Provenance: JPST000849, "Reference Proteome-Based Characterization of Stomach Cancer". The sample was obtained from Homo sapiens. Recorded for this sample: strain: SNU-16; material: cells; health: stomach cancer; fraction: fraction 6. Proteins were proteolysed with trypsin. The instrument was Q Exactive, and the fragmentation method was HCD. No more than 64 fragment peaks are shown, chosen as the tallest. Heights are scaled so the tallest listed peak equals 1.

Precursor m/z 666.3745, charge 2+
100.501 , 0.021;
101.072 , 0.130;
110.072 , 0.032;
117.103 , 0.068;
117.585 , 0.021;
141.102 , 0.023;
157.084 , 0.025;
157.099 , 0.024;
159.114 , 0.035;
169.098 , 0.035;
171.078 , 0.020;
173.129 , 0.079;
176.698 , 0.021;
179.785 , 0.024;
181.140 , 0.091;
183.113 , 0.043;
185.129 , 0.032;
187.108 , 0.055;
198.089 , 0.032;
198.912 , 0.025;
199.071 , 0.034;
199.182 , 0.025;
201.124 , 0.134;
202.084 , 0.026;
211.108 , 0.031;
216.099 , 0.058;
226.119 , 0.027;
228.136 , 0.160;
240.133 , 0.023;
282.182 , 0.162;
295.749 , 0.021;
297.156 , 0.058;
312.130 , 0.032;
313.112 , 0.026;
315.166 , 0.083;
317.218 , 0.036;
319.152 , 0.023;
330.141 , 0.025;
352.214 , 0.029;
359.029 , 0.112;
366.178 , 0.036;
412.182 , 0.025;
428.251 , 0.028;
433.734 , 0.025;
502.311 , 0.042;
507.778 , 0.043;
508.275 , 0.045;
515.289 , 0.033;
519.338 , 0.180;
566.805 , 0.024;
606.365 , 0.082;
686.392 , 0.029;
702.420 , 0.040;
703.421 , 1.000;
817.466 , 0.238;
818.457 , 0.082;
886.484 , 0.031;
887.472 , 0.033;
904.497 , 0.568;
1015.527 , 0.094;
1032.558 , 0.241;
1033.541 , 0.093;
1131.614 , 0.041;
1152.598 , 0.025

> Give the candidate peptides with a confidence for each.
  LSVQSNPSPQLR[Label:13C(6)] - 0.99

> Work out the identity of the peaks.
181.140: y1 +R[Label:13C(6)], 519.338: y4 +PQL, 606.365: y5 +S, 703.421: y6 +P, 352.214: y6++, 817.466: y7 +N, 904.497: y8 +S, 1032.558: y9 +Q, 1131.614: y10 +V, 201.124: b2 +LS, 428.251: b4 +VQ, 515.289: b5 +S, 502.311: y4-NH3, 686.392: y6-NH3, 886.484: y8-H2O, 887.472: y8-NH3, 1015.527: y9-NH3, 507.778: y9-H2O++, 508.275: y9-NH3++, 183.113: b2-H2O, 282.182: b3-H2O, 173.129: a2, 159.114: internal-SV-CO, 169.098: internal-SV-H2O, 187.108: internal-SV, 198.089: internal-QS-H2O, 202.084: internal-SN, 216.099: internal-QS, 226.119: internal-PQ, 228.136: internal-VQ, 297.156: internal-SVQ-H2O, 312.130: internal-QSN-H2O, 315.166: internal-SVQ, 330.141: internal-QSN, 101.072: immonium Q

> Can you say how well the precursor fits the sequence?
The calculated m/z is 666.3723, so the error is +3.3 ppm.

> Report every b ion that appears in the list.
b2, b4 and b5.